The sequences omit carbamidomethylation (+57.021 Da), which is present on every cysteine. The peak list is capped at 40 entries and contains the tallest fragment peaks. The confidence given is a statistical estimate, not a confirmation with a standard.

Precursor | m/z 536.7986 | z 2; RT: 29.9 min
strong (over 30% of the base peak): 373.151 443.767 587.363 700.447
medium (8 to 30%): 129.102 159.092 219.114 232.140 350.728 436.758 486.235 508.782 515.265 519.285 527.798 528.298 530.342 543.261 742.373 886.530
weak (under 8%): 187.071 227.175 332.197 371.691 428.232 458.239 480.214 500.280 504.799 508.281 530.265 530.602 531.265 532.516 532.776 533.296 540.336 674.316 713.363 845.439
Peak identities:
232.14 y2 +GR
530.34 y5 +GLK
587.36 y6 +G
700.45 y7 +L
350.73 y7(2+)
886.53 y8 +W
443.77 y8(2+)
187.07 b2 +GE
373.15 b3 +W
486.24 b4 +L
543.26 b5 +G
713.36 b7 +GL
458.24 a4
515.27 a5
527.80 parent-18(2+)
159.09 immonium W
528.30 parent-18(2+) M+1
Assignment: GEWLGGLKGR
Est. probability: 99%
Calculated mass: 1071.5825 Da; Error: +0.1 ppm; Explained intensity: 72%; Bonds covered: 6 of 9; Order taken from the database: G1-E2, G6-L7, G9-R10

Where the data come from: Conditions of this sample: run type: standard. Fragmentation was done with HCD. Material: synthetic peptides.